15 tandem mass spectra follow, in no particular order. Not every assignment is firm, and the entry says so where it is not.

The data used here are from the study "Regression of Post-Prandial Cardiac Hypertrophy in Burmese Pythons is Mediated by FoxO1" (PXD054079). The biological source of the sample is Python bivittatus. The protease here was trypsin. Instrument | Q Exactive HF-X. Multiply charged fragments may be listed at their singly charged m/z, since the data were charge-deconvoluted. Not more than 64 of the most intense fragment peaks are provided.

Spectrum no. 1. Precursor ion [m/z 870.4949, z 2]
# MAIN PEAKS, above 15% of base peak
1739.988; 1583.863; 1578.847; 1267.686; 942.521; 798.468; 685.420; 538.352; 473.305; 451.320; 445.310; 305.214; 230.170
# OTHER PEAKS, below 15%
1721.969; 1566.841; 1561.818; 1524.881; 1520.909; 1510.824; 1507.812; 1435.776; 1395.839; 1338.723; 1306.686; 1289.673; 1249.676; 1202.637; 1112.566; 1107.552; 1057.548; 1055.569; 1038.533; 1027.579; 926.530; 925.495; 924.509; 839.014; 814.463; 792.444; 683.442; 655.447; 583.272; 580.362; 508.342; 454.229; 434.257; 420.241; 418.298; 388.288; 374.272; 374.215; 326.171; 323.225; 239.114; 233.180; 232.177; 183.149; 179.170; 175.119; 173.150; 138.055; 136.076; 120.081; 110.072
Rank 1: (+304.21)-PAPIDQEFSK(+304.21)
ID confidence: 99%
Theoretical neutral mass: 1738.9751 Da
Bond coverage: 8 of 9
Order taken from the database: P3-I4
Interpreted peaks: 451.320 -> y1, 538.352 -> y2, 685.420 -> y3, 814.463 -> y4, 942.521 -> y5, 1057.548 -> y6, 1267.686 -> y8, 1338.723 -> y9, 473.305 -> b2, 683.442 -> b4, 798.468 -> b5, 926.530 -> b6, 1055.569 -> b7, 1202.637 -> b8, 1289.673 -> b9, 924.509 -> y5-H2O, 925.495 -> y5-NH3, 1249.676 -> y8-H2O, 374.272 -> a1, 445.310 -> a2, 655.447 -> a4, 1027.579 -> a7, 1739.988 -> precursor, 326.171 -> int PID, 454.229 -> int PIDQ, 583.272 -> int PIDQE, 120.081 -> imm(F), 305.214 -> whole tag

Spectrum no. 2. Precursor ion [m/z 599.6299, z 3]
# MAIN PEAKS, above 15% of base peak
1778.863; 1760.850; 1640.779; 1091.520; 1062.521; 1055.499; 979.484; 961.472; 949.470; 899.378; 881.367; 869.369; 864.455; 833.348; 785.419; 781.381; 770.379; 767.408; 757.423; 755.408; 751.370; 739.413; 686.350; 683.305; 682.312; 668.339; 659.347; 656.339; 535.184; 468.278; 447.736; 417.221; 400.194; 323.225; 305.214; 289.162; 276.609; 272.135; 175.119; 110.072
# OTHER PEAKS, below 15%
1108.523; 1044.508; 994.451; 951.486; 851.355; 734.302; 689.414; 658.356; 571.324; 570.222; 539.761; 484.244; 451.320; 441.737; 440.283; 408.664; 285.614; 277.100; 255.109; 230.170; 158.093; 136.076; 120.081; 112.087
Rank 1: (+304.21)-YMSVISELEQNR plus an aluminium ion in place of three protons (+23.958 Da), site not determined
ID confidence: 90%
Interpreted peaks: 175.119 -> y1, 289.162 -> y2, 417.221 -> y3, 570.222 -> y4, 285.614 -> y4++, 683.305 -> y5, 899.378 -> y7, 468.278 -> b1, 686.350 -> b3, 785.419 -> b4, 158.093 -> y1-NH3, 272.135 -> y2-NH3, 400.194 -> y3-NH3, 276.609 -> y4-H2O++, 277.100 -> y4-NH3++, 881.367 -> y7-H2O, 994.451 -> y8-H2O, 668.339 -> b3-H2O, 767.408 -> b4-H2O, 440.283 -> a1, 571.324 -> a2, 658.356 -> a3, 757.423 -> a4, 112.087 -> imm(R-NH3), 136.076 -> imm(Y), 305.214 -> whole tag

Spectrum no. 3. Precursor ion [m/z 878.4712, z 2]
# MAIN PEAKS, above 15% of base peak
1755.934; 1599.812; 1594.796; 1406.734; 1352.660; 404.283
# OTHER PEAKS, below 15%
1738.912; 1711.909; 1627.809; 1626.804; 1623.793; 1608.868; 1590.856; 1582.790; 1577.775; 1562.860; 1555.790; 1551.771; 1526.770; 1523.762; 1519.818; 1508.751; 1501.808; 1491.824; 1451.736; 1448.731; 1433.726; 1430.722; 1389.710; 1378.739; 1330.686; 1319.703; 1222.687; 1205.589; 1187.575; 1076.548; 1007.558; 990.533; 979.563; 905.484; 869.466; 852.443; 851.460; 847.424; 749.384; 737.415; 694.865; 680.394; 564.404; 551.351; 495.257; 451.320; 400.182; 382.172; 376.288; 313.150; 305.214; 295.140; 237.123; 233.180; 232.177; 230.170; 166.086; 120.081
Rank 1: (+304.21)-VFEGNRPTNSIAF
ID confidence: 99%
Theoretical neutral mass: 1754.9276 Da
Bond coverage: 10 of 12
Order taken from the database: P7-N9
Interpreted peaks: 166.086 -> y1, 237.123 -> y2, 749.384 -> y7, 905.484 -> y8, 1076.548 -> y10, 1205.589 -> y11, 1352.660 -> y12, 404.283 -> b1, 551.351 -> b2, 680.394 -> b3, 737.415 -> b4, 851.460 -> b5, 1007.558 -> b6, 1319.703 -> b9, 1406.734 -> b10, 1519.818 -> b11, 1590.856 -> b12, 1187.575 -> y11-H2O, 990.533 -> b6-NH3, 1389.710 -> b10-NH3, 694.865 -> b10-H2O++, 1501.808 -> b11-H2O, 376.288 -> a1, 979.563 -> a6, 1378.739 -> a10, 1491.824 -> a11, 1562.860 -> a12, 869.466 -> precursor-H2O++, 1755.934 -> precursor, 295.140 -> int PTN-H2O, 313.150 -> int PTN, 400.182 -> int PTNS, 120.081 -> imm(F), 305.214 -> whole tag

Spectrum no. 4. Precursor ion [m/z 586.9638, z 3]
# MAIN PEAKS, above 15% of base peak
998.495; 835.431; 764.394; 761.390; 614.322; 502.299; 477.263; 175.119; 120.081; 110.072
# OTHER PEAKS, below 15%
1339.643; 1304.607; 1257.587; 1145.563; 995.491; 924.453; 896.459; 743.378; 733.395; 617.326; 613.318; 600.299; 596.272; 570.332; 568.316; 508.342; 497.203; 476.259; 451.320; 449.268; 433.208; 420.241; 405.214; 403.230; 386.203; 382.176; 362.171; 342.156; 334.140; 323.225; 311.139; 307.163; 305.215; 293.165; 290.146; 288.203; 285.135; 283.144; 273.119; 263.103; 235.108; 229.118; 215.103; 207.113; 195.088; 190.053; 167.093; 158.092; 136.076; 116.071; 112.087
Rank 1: (+304.21)-N(+0.98)GHFYAFDVIDR
ID confidence: 99%
Theoretical neutral mass: 1757.8698 Da
Bond coverage: 11 of 11
Order taken from the database: none
Interpreted peaks: 175.119 -> y1, 290.146 -> y2, 403.230 -> y3, 502.299 -> y4, 617.326 -> y5, 764.394 -> y6, 835.431 -> y7, 998.495 -> y8, 1145.563 -> y9, 1339.643 -> y11, 420.241 -> b1, 477.263 -> b2, 614.322 -> b3, 761.390 -> b4, 924.453 -> b5, 995.491 -> b6, 1257.587 -> b8, 158.092 -> y1-NH3, 273.119 -> y2-NH3, 386.203 -> y3-NH3, 600.299 -> y5-NH3, 743.378 -> b4-H2O, 449.268 -> a2, 733.395 -> a4, 896.459 -> a5, 167.093 -> int GH-CO, 195.088 -> int GH, 207.113 -> int YA-CO, 215.103 -> int DV, 229.118 -> int ID, 235.108 -> int YA, 263.103 -> int FD, 283.144 -> int FY-CO, 285.135 -> int HF, 311.139 -> int FY, 334.140 -> int AFD, 342.156 -> int GHF, 362.171 -> int FDV, 382.176 -> int FYA, 433.208 -> int AFDV, 497.203 -> int YAFD, 110.072 -> imm(H), 112.087 -> imm(R-NH3), 120.081 -> imm(F), 136.076 -> imm(Y), 305.215 -> whole tag

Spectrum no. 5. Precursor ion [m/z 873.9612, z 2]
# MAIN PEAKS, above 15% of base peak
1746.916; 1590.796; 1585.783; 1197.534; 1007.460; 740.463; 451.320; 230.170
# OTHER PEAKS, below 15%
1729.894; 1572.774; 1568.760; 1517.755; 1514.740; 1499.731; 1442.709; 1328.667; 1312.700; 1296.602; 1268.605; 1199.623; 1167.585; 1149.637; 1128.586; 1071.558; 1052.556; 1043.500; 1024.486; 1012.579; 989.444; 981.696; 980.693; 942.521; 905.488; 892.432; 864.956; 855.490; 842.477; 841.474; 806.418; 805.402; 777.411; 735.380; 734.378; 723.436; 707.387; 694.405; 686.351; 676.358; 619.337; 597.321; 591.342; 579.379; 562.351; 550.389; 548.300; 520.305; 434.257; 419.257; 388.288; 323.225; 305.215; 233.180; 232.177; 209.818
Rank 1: (+304.21)-NEAGESDW(+3.99)VK(+304.21)
ID confidence: 90%
Theoretical neutral mass: 1745.9081 Da
Bond coverage: 9 of 9
Order taken from the database: none
Interpreted peaks: 451.320 -> y1, 550.389 -> y2, 740.463 -> y3, 855.490 -> y4, 942.521 -> y5, 1071.558 -> y6, 1128.586 -> y7, 1199.623 -> y8, 1328.667 -> y9, 419.257 -> b1, 548.300 -> b2, 619.337 -> b3, 676.358 -> b4, 805.402 -> b5, 892.432 -> b6, 1007.460 -> b7, 1197.534 -> b8, 1296.602 -> b9, 723.436 -> y3-NH3, 989.444 -> b7-H2O, 520.305 -> a2, 591.342 -> a3, 777.411 -> a5, 1268.605 -> a9, 864.956 -> precursor-H2O++, 1746.916 -> precursor, 305.215 -> whole tag

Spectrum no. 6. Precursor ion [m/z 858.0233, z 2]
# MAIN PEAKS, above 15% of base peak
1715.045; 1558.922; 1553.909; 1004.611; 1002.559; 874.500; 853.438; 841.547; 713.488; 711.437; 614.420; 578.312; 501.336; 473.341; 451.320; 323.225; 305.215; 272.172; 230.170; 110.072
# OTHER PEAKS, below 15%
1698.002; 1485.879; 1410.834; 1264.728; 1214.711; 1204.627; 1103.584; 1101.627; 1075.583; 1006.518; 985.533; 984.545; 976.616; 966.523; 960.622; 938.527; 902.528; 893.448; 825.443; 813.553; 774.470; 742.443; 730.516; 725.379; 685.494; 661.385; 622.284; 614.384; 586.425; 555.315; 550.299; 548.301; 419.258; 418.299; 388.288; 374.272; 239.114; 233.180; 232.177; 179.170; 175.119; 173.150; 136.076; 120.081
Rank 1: (+304.21)-PVLVQYPYK(+304.21)
ID confidence: 99%
Theoretical neutral mass: 1714.0315 Da
Bond coverage: 7 of 8
Order taken from the database: P1-V2
Interpreted peaks: 451.320 -> y1, 614.384 -> y2, 711.437 -> y3, 874.500 -> y4, 1002.559 -> y5, 1101.627 -> y6, 1214.711 -> y7, 501.336 -> b2, 614.420 -> b3, 713.488 -> b4, 841.547 -> b5, 1004.611 -> b6, 1264.728 -> b8, 985.533 -> y5-NH3, 374.272 -> a1, 473.341 -> a2, 586.425 -> a3, 685.494 -> a4, 813.553 -> a5, 976.616 -> a6, 1715.045 -> precursor, 136.076 -> imm(Y), 305.215 -> whole tag

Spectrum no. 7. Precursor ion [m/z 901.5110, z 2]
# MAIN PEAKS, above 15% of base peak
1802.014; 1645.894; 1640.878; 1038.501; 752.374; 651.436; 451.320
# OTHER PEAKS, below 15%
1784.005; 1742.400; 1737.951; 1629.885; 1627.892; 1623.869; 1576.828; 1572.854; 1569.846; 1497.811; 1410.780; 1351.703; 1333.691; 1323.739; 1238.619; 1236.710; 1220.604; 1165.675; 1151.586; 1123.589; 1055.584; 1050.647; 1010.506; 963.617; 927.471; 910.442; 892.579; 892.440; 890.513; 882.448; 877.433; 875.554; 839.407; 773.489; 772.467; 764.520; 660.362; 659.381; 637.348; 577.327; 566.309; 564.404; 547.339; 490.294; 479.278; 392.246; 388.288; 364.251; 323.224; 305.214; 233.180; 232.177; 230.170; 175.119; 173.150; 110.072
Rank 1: (+304.21)-SSSAN(+0.98)SAQLSLK(+304.21)
ID confidence: 99%
Theoretical neutral mass: 1801.0078 Da
Bond coverage: 11 of 11
Order taken from the database: none
Interpreted peaks: 451.320 -> y1, 564.404 -> y2, 651.436 -> y3, 764.520 -> y4, 892.579 -> y5, 963.617 -> y6, 1050.647 -> y7, 1165.675 -> y8, 1236.710 -> y9, 1323.739 -> y10, 1410.780 -> y11, 392.246 -> b1, 479.278 -> b2, 566.309 -> b3, 637.348 -> b4, 752.374 -> b5, 839.407 -> b6, 910.442 -> b7, 1038.501 -> b8, 1151.586 -> b9, 1238.619 -> b10, 1351.703 -> b11, 875.554 -> y5-NH3, 892.440 -> b7-H2O, 1220.604 -> b10-H2O, 1333.691 -> b11-H2O, 364.251 -> a1, 882.448 -> a7, 1010.506 -> a8, 1123.589 -> a9, 1802.014 -> precursor, 305.214 -> whole tag

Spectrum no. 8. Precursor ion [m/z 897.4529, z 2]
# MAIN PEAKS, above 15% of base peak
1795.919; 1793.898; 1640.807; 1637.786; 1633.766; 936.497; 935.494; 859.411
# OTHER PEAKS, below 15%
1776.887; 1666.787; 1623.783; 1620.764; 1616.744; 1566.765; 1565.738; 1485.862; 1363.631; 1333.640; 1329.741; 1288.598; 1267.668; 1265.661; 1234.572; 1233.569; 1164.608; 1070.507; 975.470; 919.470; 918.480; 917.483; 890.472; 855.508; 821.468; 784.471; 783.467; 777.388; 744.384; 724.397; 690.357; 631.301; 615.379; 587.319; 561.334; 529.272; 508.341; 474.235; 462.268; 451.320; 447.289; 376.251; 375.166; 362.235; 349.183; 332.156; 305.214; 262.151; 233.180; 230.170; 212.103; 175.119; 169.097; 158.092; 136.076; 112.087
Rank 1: (+304.21)-GGDD(-18.01)LDPNYVLSSR
ID confidence: 45%
Lower-ranked matches: (+304.21)-GGD(-18.01)DLDPNYVLSSR (45%)
Positional isomers that this scan does not fully resolve.
Interpreted peaks, assuming the first: 175.119 -> y1, 262.151 -> y2, 349.183 -> y3, 462.268 -> y4, 561.334 -> y5, 724.397 -> y6, 935.494 -> y8, 362.235 -> b1, 631.301 -> b4, 744.384 -> b5, 859.411 -> b6, 1070.507 -> b8, 1233.569 -> b9, 158.092 -> y1-NH3, 332.156 -> y3-NH3, 917.483 -> y8-H2O, 1793.898 -> precursor, 375.166 -> int PNY, 474.235 -> int PNYV, 587.319 -> int PNYVL, 112.087 -> imm(R-NH3), 136.076 -> imm(Y), 305.214 -> whole tag, 1234.572 -> b9 isotope

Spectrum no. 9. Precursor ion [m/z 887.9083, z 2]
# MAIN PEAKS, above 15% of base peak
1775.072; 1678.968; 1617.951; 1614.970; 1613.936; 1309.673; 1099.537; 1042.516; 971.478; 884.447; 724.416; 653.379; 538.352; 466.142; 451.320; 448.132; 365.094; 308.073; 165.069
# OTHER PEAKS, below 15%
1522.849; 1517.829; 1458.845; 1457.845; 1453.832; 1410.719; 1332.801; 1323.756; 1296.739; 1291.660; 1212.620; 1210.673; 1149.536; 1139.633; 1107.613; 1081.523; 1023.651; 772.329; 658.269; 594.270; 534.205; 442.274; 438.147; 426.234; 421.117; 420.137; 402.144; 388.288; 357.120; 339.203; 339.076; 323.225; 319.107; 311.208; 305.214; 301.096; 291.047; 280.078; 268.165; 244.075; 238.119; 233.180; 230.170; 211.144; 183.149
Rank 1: M(+15.99)C(+57.02)GTPLGASC(+57.02)ADSK(+304.21)
ID confidence: 99%
Theoretical neutral mass: 1773.8020 Da
Bond coverage: 12 of 13
Order taken from the database: M1-C2
Interpreted peaks: 451.320 -> y1, 538.352 -> y2, 653.379 -> y3, 724.416 -> y4, 884.447 -> y5, 971.478 -> y6, 1042.516 -> y7, 1099.537 -> y8, 1212.620 -> y9, 1309.673 -> y10, 1410.719 -> y11, 308.073 -> b2, 365.094 -> b3, 466.142 -> b4, 1081.523 -> y8-H2O, 1291.660 -> y10-H2O, 244.075 -> b2-CH4SO, 301.096 -> b3-CH4SO, 402.144 -> b4-CH4SO, 448.132 -> b4-H2O, 658.269 -> b6-H2O, 280.078 -> a2, 438.147 -> a4, 183.149 -> int PL-CO, 211.144 -> int PL, 268.165 -> int PLG, 319.107 -> int C(+57.02)GT, 339.203 -> int PLGA, 426.234 -> int PLGAS, 305.214 -> whole tag

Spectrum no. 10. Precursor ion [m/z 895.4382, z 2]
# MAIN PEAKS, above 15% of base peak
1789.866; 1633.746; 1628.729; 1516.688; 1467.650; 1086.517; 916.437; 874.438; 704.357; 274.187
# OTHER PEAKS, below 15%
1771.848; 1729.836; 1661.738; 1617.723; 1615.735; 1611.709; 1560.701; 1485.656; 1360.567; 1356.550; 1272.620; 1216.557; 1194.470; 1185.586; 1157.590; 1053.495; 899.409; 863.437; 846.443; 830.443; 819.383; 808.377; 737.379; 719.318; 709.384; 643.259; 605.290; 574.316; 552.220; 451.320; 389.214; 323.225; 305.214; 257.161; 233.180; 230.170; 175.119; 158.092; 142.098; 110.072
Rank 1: (+304.21)-Q(-17.03)ASYHPDVSEDVR
ID confidence: 70%
Interpreted peaks: 175.119 -> y1, 274.187 -> y2, 389.214 -> y3, 605.290 -> y5, 704.357 -> y6, 819.383 -> y7, 916.437 -> y8, 1053.495 -> y9, 1216.557 -> y10, 574.316 -> b3, 737.379 -> b4, 874.438 -> b5, 1086.517 -> b7, 1185.586 -> b8, 1272.620 -> b9, 1516.688 -> b11, 808.377 -> b12++, 158.092 -> y1-NH3, 257.161 -> y2-NH3, 899.409 -> y8-NH3, 709.384 -> a4, 846.443 -> a5, 1157.590 -> a8, 1789.866 -> precursor, 643.259 -> int PDVSED, 110.072 -> imm(H), 305.214 -> whole tag

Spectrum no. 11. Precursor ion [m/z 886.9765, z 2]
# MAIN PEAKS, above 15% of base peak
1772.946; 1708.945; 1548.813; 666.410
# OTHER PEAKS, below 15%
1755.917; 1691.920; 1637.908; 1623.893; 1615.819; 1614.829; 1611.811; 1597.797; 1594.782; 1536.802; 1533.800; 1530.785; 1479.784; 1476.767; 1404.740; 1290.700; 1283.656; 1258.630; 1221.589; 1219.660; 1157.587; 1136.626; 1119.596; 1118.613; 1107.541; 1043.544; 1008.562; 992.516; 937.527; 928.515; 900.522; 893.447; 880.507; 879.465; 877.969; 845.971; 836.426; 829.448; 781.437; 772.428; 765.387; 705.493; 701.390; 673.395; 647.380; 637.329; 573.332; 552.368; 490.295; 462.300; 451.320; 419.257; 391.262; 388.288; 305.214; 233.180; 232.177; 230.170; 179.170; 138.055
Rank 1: (+304.21)-NAM(+15.99)QAGVN(+0.98)NTK(+304.21)
ID confidence: 99%
Theoretical neutral mass: 1771.9384 Da
Bond coverage: 10 of 10
Order taken from the database: none
Interpreted peaks: 451.320 -> y1, 552.368 -> y2, 666.410 -> y3, 781.437 -> y4, 880.507 -> y5, 937.527 -> y6, 1008.562 -> y7, 1136.626 -> y8, 1283.656 -> y9, 419.257 -> b1, 490.295 -> b2, 637.329 -> b3, 765.387 -> b4, 836.426 -> b5, 893.447 -> b6, 992.516 -> b7, 1107.541 -> b8, 1221.589 -> b9, 1118.613 -> y8-H2O, 1119.596 -> y8-NH3, 1219.660 -> y9-CH4SO, 1290.700 -> y10-CH4SO, 573.332 -> b3-CH4SO, 701.390 -> b4-CH4SO, 772.428 -> b5-CH4SO, 829.448 -> b6-CH4SO, 928.515 -> b7-CH4SO, 1043.544 -> b8-CH4SO, 1157.587 -> b9-CH4SO, 1258.630 -> b10-CH4SO, 391.262 -> a1, 462.300 -> a2, 877.969 -> precursor-H2O++, 1772.946 -> precursor, 305.214 -> whole tag

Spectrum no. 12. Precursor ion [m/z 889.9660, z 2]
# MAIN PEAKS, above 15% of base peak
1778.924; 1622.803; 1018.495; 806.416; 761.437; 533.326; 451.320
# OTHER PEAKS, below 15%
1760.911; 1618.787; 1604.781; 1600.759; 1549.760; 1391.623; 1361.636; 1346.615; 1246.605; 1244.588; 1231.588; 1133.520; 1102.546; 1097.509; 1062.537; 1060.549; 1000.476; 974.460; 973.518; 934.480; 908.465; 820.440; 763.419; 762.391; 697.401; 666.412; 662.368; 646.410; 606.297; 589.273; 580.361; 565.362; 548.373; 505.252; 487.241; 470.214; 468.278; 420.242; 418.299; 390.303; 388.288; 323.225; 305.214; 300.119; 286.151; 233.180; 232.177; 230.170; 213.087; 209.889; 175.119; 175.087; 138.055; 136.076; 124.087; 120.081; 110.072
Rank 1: (+304.21)-LDIDPDSITW(+15.99)QR
ID confidence: 75%
Interpreted peaks: 175.119 -> y1, 505.252 -> y3, 606.297 -> y4, 806.416 -> y6, 1018.495 -> y8, 1133.520 -> y9, 1246.605 -> y10, 1361.636 -> y11, 418.299 -> b1, 533.326 -> b2, 646.410 -> b3, 761.437 -> b4, 973.518 -> b6, 1060.549 -> b7, 286.151 -> y2-NH3, 487.241 -> y3-H2O, 589.273 -> y4-NH3, 1000.476 -> y8-H2O, 390.303 -> a1, 1778.924 -> precursor, 213.087 -> int DP, 300.119 -> int PDS, 305.214 -> whole tag

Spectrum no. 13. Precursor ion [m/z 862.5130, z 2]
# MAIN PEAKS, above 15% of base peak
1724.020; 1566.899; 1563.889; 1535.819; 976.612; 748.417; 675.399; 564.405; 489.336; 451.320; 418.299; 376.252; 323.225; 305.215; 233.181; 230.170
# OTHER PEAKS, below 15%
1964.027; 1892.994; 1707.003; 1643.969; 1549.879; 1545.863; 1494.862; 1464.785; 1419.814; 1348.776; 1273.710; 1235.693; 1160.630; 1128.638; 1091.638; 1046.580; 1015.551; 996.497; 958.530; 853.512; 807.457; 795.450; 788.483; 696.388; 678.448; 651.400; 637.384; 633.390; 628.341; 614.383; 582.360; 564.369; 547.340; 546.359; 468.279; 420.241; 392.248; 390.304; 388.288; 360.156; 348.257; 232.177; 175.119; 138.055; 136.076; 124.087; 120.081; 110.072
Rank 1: (+304.21)-AIGSN(+0.98)LGQNLK(+304.21)
ID confidence: 99%
Theoretical neutral mass: 1723.0125 Da
Bond coverage: 8 of 10
Order taken from the database: L6-Q8
Interpreted peaks: 451.320 -> y1, 564.405 -> y2, 678.448 -> y3, 976.612 -> y6, 1091.638 -> y7, 1235.693 -> y9, 1348.776 -> y10, 376.252 -> b1, 489.336 -> b2, 546.359 -> b3, 633.390 -> b4, 748.417 -> b5, 1046.580 -> b8, 1160.630 -> b9, 1273.710 -> b10, 348.257 -> a1, 853.512 -> precursor-H2O++, 1724.020 -> precursor, 305.215 -> whole tag

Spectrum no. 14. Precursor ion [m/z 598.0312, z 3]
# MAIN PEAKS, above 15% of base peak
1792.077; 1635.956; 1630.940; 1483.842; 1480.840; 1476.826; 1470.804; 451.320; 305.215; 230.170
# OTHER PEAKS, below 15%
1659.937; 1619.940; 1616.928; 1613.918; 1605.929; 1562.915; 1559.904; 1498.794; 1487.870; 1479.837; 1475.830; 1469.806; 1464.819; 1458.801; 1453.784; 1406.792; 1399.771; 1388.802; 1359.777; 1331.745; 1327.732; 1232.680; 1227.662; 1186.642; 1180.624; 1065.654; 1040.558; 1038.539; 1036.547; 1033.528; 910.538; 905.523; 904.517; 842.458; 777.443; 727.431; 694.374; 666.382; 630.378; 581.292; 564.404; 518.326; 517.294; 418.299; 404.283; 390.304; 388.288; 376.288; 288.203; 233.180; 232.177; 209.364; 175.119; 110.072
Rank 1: (+304.21)-VNK(+304.21)DEFK(+304.21)
ID confidence: 75%
Interpreted peaks: 451.320 -> y1, 727.431 -> y3, 842.458 -> y4, 1388.802 -> y6, 404.283 -> b1, 518.326 -> b2, 1065.654 -> b4, 376.288 -> a1, 1792.077 -> precursor, 305.215 -> whole tag

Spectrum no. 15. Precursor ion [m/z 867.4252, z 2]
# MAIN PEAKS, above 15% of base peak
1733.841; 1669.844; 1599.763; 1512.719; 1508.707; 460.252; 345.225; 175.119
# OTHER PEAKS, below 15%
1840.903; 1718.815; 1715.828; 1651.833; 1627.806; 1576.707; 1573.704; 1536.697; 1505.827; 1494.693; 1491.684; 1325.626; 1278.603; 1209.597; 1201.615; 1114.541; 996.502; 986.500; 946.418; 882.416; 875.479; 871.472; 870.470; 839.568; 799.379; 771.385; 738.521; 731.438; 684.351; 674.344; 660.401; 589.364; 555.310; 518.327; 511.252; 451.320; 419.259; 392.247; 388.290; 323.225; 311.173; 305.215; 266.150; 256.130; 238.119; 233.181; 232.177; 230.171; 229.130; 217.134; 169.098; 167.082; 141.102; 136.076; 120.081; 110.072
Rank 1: (+304.21)-SYEDM(+15.99)LVDDVAR via the M+1 peak
ID confidence: 99%
Theoretical neutral mass: 1731.8310 Da
Bond coverage: 9 of 11
Order taken from the database: V7-D8, V10-A11
Interpreted peaks: 175.119 -> y1, 345.225 -> y3, 460.252 -> y4, 674.344 -> y6, 392.247 -> b1, 555.310 -> b2, 684.351 -> b3, 799.379 -> b4, 946.418 -> b5, 229.130 -> y2-NH3, 870.470 -> y8-CH4SO, 1114.541 -> y10-CH4SO, 882.416 -> b5-CH4SO, 1209.597 -> b8-CH4SO, 771.385 -> a4, 136.076 -> imm(Y), 305.215 -> whole tag, 871.472 -> y8-CH4SO isotope